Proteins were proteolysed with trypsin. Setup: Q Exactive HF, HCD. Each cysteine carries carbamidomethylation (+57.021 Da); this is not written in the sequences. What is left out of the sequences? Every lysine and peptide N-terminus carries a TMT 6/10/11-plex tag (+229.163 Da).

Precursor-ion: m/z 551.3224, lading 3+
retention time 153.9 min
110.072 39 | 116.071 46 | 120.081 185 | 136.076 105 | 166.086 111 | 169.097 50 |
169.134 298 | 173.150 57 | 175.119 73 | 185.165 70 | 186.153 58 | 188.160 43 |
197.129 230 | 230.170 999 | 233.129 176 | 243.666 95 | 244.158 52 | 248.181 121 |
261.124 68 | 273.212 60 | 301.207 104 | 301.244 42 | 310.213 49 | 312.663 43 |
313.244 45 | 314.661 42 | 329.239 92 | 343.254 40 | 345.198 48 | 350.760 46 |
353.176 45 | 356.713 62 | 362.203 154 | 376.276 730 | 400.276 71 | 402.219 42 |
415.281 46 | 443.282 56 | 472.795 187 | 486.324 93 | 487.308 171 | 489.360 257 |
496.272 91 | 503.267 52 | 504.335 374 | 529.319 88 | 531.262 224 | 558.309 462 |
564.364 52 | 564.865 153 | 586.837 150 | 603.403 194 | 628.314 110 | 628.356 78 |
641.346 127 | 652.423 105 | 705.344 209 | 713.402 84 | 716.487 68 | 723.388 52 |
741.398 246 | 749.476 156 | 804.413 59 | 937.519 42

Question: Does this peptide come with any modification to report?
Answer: Yes, this peptide carries oxidation on M4.

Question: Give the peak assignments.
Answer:
m/z 376.276: y1
m/z 489.360: y2
m/z 652.423: y3
m/z 749.476: y4
m/z 329.239: b1
m/z 443.282: b2
m/z 558.309: b3
m/z 705.344: b4
m/z 804.413: b5
m/z 641.346: b4-64
m/z 301.244: a1
m/z 136.076: immonium Y
m/z 230.170: intact tag

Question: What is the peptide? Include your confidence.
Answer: VNDM[Oxidation]VVPYLK [99%]

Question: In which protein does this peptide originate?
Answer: ABC transporter domain-containing protein (EMIHUDRAFT_437166, R1DEZ0), residues 355 to 364 (shared; other genes: 1).

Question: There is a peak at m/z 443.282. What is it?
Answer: m/z 443.282 is assigned as b2, that is, the first 2 residues (VN), charge 1+.